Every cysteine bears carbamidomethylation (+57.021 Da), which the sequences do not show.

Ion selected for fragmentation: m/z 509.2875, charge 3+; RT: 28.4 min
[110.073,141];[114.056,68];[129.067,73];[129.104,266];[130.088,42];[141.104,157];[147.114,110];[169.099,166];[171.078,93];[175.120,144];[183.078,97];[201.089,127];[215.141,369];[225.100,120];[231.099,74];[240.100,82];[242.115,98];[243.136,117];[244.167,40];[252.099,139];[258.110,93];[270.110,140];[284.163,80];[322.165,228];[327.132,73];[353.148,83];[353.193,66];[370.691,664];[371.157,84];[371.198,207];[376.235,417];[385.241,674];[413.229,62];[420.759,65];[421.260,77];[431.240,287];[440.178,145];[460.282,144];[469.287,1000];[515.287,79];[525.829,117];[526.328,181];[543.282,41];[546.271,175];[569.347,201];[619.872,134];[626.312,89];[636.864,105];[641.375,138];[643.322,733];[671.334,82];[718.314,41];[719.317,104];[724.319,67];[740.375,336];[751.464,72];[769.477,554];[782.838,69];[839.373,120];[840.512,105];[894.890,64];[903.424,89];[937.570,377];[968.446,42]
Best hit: [+42.0106]-ASSTSLPAPGSRPKK [99%]
Formula: C65H112N20O22
Share of listed intensity explained: 46%
From protein: Toll/interleukin-1 receptor domain-containing adapter protein (TIRAP, P58753)
Location: 2-16
Protein's organism: Homo sapiens
Order not shown by the fragments: P9-K14
Identified fragments: 114.056 [b1] | 129.104 [y1-H2O] | 130.088 [y1-NH3] | 141.104 [internal-PA-CO] | 147.114 [y1] | 169.099 [internal-PA] | 183.078 [b2-H2O] | 201.089 [b2] | 242.115 [internal-PGS] | 270.110 [b3-H2O] | 371.157 [b4-H2O] | 376.235 [y7-H2O++] | 385.241 [y7++] | 420.759 [y8++] | 460.282 [y9-H2O++] | 469.287 [y9++] | 525.829 [y10++] | 569.347 [y11++] | 619.872 [y12++] | 751.464 [y7-H2O] | 769.477 [y7] | 840.512 [y8] | 937.570 [y9]

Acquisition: Sample origin: Homo sapiens. Proteolysis was carried out with trypsin. These are HCD spectra.